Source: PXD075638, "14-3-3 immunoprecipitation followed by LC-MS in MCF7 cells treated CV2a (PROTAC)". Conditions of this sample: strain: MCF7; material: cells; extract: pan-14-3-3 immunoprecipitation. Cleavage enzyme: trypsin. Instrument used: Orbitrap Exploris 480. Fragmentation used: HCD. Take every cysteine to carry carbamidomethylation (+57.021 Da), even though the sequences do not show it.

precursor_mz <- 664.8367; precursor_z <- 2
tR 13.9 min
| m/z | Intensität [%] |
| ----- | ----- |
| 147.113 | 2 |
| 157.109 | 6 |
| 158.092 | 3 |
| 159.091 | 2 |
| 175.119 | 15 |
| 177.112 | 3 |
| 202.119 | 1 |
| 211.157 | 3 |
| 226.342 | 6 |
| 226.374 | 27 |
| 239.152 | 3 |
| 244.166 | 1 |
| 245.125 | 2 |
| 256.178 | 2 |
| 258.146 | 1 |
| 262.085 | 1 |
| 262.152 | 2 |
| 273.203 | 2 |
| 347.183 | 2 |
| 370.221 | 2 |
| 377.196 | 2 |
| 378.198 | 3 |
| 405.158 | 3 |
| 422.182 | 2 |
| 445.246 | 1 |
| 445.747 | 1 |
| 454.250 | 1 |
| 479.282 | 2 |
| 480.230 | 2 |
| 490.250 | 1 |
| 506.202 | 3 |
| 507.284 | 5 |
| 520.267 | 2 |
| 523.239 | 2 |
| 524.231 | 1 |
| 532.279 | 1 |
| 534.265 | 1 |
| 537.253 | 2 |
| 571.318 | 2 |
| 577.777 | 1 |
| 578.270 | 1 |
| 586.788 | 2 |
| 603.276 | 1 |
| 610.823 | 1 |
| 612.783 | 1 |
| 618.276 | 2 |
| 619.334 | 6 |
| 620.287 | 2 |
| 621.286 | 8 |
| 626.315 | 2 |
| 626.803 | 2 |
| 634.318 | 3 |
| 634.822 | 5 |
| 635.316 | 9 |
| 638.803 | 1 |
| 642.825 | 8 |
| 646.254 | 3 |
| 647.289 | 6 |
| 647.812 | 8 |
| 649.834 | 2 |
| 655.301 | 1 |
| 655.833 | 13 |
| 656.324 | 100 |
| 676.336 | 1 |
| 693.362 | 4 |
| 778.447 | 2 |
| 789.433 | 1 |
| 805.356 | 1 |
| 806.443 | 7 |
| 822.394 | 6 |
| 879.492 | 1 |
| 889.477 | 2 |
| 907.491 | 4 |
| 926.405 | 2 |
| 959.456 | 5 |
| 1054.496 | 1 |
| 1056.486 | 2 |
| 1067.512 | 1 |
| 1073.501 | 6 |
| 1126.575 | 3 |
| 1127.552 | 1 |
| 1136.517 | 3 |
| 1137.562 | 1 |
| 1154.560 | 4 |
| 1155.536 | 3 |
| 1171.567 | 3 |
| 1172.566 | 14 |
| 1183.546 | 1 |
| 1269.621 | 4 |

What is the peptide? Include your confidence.
RVNHWLTCSR (confidence 99%)

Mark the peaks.
y1-H2O (157.109); y1-NH3 (158.092); immonium W (159.091); y1 (175.119); b2-NH3 (239.152); y2-NH3 (245.125); b2 (256.178); internal TC (262.085); y2 (262.152); b5++ (347.183); b3 (370.221); y3-NH3 (405.158); y3 (422.182); b7-H2O++ (445.246); b7-H2O++ M+1 (445.747); b7++ (454.250); a4 (479.282); y7++ (480.230); b4-NH3 (490.250); y4-NH3 (506.202); b4 (507.284); b8++ (534.265); y8++ (537.253); b9++ (577.777); y9-NH3++ (578.270); y9++ (586.788); precursor-H2O++ (655.833); precursor-NH3++ (656.324); b5-NH3 (676.336); b5 (693.362); a6 (778.447); b6 (806.443); y6 (822.394); a7 (879.492); b7-H2O (889.477); b7 (907.491); y7 (959.456); b8 (1067.512); y8 (1073.501); b9 (1154.560); y9-NH3 (1155.536); y9 (1172.566)